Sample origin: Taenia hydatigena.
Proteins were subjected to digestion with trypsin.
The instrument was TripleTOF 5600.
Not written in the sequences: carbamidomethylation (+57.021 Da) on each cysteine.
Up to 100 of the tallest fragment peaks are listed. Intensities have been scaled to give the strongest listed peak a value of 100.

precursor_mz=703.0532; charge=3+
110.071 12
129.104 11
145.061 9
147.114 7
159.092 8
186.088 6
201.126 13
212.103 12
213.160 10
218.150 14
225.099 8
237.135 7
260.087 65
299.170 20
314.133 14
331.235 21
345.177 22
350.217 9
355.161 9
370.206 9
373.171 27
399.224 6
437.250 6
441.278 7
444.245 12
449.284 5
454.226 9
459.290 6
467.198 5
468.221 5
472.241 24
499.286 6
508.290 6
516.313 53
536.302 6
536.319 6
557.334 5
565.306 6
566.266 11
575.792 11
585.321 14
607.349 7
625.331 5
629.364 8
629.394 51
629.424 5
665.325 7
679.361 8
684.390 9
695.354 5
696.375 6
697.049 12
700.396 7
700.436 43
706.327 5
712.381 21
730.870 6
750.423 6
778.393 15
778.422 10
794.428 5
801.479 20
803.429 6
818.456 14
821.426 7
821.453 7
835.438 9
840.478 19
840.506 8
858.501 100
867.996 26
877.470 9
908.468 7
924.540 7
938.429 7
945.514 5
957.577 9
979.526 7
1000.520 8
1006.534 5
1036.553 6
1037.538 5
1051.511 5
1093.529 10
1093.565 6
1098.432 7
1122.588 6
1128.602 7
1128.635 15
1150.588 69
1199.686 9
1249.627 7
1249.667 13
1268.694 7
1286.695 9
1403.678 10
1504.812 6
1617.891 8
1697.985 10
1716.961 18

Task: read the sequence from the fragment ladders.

Precursor m/z 703.0532 at 3+ works out to 2106.138 Da neutral mass.

The y series is read from the C-terminus and starts from water plus a proton (19.018):
y1 147.114: +128.096 = K
y2 218.150: +71.036 = A
y3 331.235: +113.085 = L/I
y4 459.290: +128.055 = Q
y5 516.313: +57.023 = G
y6 629.394: +113.081 = L/I
y7 700.436: +71.042 = A
y8 801.479: +101.043 = T
y9 858.501: +57.022 = G
y10 957.577: +99.076 = V
y? 1128.635: +171.058 = perhaps G + N (order unknown)
y? 1199.686: +71.051 = A
Subtracting the last y ion from MH+: 907.46 = a gap, left open

Starting from a proton (1.007), the b series reads from the N-terminus:
b2 145.061: +144.054 = perhaps G + S (order unknown)
b3 260.087: +115.026 = D
b4 373.171: +113.084 = L/I
b5 472.241: +99.070 = V
b6 585.321: +113.080 = L/I
b7 684.390: +99.069 = V
b8 821.453: +137.063 = H
b9 908.468: +87.015 = S
b? 1093.565: +185.097 = perhaps A + N, or G + K, or G + Q (order unknown)
b? 1150.588: +57.023 = G
b? 1249.667: +99.079 = V

Joining the ladders at b 1093.565 and y 1128.635: 114.05 = a gap consistent with N, or G + G

Result: [144.054]DLVLVHSA[114.05]GVGTALGQLAK, incomplete where a mass is shown. Each L may be isoleucine.

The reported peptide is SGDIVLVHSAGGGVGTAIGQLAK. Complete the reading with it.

SG weighs 144.053, for the gap of 144.054.
GG weighs 114.043, for the gap of 114.05.
Total: 2106.143 Da calculated, 2106.138 Da from the precursor.

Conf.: 0.99
Interpreted peaks: 147.11: y1, 218.15: y2, 331.24: y3, 459.29: y4, 516.31: y5, 629.39: y6, 700.44: y7, 801.48: y8, 858.50: y9, 957.58: y10, 536.32: y12 2+, 1128.64: y13, 1199.69: y14, 1286.70: y15, 712.38: y16 2+, 818.46: y18 2+, 868.00: y19 2+, 924.54: y20 2+, 145.06: b2, 260.09: b3, 373.17: b4, 472.24: b5, 585.32: b6, 684.39: b7, 821.45: b8, 908.47: b9, 979.53: b10, 1036.55: b11, 1093.57: b12, 1150.59: b13, 575.79: b13 2+, 1249.67: b14, 625.33: b14 2+, 945.51: b21 2+, 129.10: y1-H2O, 201.13: y2-NH3, 499.29: y5-NH3, 840.51: y9-H2O, 1268.69: y15-H2O, 1504.81: y17-H2O, 1617.89: y18-H2O, 1716.96: y19-H2O, 355.16: b4-H2O, 454.23: b5-H2O, 803.43: b8-H2O, 695.35: b16-H2O 2+, 730.87: b17-H2O 2+, 345.18: a4, 444.25: a5, 557.33: a6, 1122.59: a13, 697.05: parent-H2O 3+, 186.09: int GQ, 213.16: int IV, 225.10: int HS, 237.14: int VH, 299.17: int IGQ, 350.22: int LVH, 370.21: int AIGQ, 437.25: int LVHS, 110.07: imm H